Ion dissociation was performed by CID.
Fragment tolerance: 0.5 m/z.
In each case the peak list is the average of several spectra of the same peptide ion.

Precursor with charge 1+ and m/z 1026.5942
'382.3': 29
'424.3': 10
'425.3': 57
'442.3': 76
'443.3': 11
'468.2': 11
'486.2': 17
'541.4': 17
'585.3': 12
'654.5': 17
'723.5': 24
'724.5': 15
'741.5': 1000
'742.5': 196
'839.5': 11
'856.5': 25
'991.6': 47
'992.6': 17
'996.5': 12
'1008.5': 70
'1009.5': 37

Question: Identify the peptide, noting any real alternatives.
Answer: {"AVDSLVPIGR": "firm, 99%"}

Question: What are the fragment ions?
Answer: 442.3 [y4], 443.3 [y4 isotope], 741.5 [y7], 742.5 [y7 isotope], 856.5 [y8]